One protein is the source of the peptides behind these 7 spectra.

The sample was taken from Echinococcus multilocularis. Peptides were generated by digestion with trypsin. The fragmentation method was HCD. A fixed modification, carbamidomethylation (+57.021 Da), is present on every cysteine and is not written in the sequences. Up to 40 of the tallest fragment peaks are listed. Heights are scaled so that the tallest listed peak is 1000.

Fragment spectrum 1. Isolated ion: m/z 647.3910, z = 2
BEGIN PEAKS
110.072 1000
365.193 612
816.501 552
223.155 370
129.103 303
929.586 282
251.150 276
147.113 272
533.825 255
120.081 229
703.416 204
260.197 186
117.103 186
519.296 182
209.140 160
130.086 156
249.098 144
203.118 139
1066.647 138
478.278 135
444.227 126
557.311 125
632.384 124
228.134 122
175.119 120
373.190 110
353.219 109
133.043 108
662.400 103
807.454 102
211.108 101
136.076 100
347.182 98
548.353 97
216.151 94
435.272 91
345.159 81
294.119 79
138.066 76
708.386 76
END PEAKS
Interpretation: VQHIIAICVLK
Probability: 0.99
Annotation: 110.072 -> immonium H, 129.103 -> y1-H2O, 130.086 -> y1-NH3, 133.043 -> immonium C(cam), 147.113 -> y1, 211.108 -> b2-NH3, 223.155 -> internal HI-CO, 228.134 -> b2, 251.150 -> internal HI, 260.197 -> y2, 345.159 -> internal AIC, 347.182 -> b3-H2O, 365.193 -> b3, 373.190 -> internal ICV, 435.272 -> internal HIIA, 444.227 -> internal AICV, 478.278 -> b4, 519.296 -> y4, 533.825 -> y9++, 632.384 -> y5, 662.400 -> b6, 703.416 -> y6, 816.501 -> y7, 929.586 -> y8, 1066.647 -> y9

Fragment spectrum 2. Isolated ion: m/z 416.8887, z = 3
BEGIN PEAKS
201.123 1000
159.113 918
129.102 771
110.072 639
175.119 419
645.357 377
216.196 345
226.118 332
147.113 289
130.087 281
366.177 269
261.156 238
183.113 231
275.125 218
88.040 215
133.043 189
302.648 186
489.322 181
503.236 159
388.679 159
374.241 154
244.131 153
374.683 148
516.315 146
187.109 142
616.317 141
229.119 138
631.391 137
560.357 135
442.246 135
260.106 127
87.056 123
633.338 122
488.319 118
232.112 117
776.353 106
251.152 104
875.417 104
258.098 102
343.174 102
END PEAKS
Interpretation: DLHHICVLNK
Probability: 0.99
Annotation: 87.056 -> immonium N, 88.040 -> a1, 110.072 -> immonium H, 129.102 -> y1-H2O, 130.087 -> y1-NH3, 133.043 -> immonium C(cam), 147.113 -> y1, 201.123 -> a2, 229.119 -> b2, 232.112 -> internal CV-CO, 244.131 -> y2-NH3, 251.152 -> internal LH, 260.106 -> internal CV, 261.156 -> y2, 275.125 -> internal HH, 366.177 -> b3, 374.241 -> y3, 388.679 -> b6++, 442.246 -> y7++, 503.236 -> b4, 616.317 -> b5, 633.338 -> y5, 776.353 -> b6, 875.417 -> b7

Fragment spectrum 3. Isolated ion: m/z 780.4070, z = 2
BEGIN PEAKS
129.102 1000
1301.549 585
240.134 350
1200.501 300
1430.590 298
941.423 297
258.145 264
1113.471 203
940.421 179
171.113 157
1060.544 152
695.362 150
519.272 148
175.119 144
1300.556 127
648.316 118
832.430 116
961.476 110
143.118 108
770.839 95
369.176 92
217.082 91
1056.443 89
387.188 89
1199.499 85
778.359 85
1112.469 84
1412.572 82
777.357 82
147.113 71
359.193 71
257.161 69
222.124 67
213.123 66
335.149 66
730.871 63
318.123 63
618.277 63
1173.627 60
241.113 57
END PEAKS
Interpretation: VASEIVEHYEKQK
Probability: 0.99
Annotation: 129.102 -> y1-H2O, 143.118 -> a2, 147.113 -> y1, 171.113 -> b2, 240.134 -> b3-H2O, 257.161 -> y2-H2O, 258.145 -> b3, 359.193 -> a4, 369.176 -> b4-H2O, 387.188 -> b4, 730.871 -> y12++, 832.430 -> y6, 961.476 -> y7, 1060.544 -> y8, 1173.627 -> y9

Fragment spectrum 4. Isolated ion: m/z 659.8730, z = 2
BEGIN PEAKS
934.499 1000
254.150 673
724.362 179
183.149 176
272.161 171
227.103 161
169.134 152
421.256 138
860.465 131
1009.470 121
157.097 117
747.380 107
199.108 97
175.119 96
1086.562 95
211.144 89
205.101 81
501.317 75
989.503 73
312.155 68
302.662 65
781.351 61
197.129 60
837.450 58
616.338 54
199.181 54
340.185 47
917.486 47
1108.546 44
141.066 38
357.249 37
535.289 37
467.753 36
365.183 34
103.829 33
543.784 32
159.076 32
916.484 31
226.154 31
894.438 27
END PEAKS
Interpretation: GTLIPISTDFVR
Probability: 0.99
Annotation: 141.066 -> b2-H2O, 159.076 -> b2, 175.119 -> y1, 183.149 -> internal IP-CO, 211.144 -> internal IP, 254.150 -> b3-H2O, 272.161 -> b3, 421.256 -> y3, 467.753 -> y8++, 724.362 -> y6, 837.450 -> y7, 916.484 -> y8-H2O, 934.499 -> y8

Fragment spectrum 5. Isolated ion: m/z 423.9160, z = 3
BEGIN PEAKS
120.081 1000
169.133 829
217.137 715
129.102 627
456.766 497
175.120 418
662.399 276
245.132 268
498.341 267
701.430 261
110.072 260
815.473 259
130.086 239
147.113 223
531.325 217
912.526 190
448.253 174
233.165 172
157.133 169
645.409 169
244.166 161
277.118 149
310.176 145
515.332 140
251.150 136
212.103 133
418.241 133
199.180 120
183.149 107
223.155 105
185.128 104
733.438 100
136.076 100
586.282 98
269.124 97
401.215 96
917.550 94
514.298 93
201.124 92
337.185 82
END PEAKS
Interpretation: LMIPNGLIKDR
Probability: 0.99
Annotation: 175.120 -> y1, 217.137 -> a2, 245.132 -> b2, 269.124 -> internal PNG, 401.215 -> y3-NH3, 418.241 -> y3, 448.253 -> y8-NH3++, 456.766 -> y8++, 514.298 -> y4-NH3, 531.325 -> y4, 701.430 -> y6, 815.473 -> y7, 912.526 -> y8

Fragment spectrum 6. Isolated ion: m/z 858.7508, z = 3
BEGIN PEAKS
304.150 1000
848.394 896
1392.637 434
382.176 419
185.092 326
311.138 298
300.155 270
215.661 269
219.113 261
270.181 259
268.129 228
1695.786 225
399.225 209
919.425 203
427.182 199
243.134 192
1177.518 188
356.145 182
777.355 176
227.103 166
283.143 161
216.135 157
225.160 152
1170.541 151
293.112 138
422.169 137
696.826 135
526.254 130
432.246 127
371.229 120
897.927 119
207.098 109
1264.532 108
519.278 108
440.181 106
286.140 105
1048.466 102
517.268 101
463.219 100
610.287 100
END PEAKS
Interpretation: VGLEYFAVPEEAVNHAAEESKPST
Probability: 0.99
Annotation: 185.092 -> internal PS, 207.098 -> y2, 216.135 -> internal SK, 219.113 -> internal FA, 227.103 -> internal PE, 243.134 -> internal LE, 270.181 -> b3, 283.143 -> internal YF-CO, 286.140 -> y3-H2O, 293.112 -> internal EY, 300.155 -> internal GLE, 304.150 -> y3, 311.138 -> internal YF, 356.145 -> internal PEE, 371.229 -> a4, 382.176 -> internal YFA, 399.225 -> b4, 422.169 -> internal EYF-H2O, 427.182 -> internal PEEA, 432.246 -> y4, 440.181 -> internal EYF, 463.219 -> internal GLEY, 519.278 -> y5, 526.254 -> internal PEEAV, 777.355 -> y7, 848.394 -> y8, 897.927 -> y17++, 919.425 -> y9, 1170.541 -> y11, 1695.786 -> y16

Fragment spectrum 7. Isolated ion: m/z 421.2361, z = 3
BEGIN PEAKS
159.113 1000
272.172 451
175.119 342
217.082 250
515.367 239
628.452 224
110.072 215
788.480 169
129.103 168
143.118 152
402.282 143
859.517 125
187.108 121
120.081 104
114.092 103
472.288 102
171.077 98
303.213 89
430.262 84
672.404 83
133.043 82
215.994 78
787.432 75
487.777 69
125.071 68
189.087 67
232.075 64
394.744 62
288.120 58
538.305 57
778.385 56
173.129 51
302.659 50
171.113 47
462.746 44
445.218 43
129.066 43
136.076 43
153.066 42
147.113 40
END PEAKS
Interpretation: SVTDACLLVKR
Probability: 0.99
Annotation: 133.043 -> immonium C(cam), 159.113 -> a2, 175.119 -> y1, 187.108 -> b2, 189.087 -> internal TD-CO, 217.082 -> internal TD, 232.075 -> internal AC, 288.120 -> internal TDA, 303.213 -> y2, 394.744 -> y6++, 402.282 -> y3, 430.262 -> y7++, 487.777 -> y8++, 515.367 -> y4, 538.305 -> y9++, 628.452 -> y5, 788.480 -> y6, 859.517 -> y7

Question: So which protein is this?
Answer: Hypoxanthine phosphoribosyltransferase (EmuJ_000758800, A0A068YCV1).

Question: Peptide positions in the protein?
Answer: LMIPNGLIKDR (81-91), VASEIVEHYEKQK (95-107), VQHIIAICVLK (108-118), GTLIPISTDFVR (139-150), SVTDACLLVKR (206-216), DLHHICVLNK (250-259), VGLEYFAVPEEAVNHAAEESKPST (260-283).

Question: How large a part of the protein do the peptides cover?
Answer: They cover 92 of 283 residues (33%).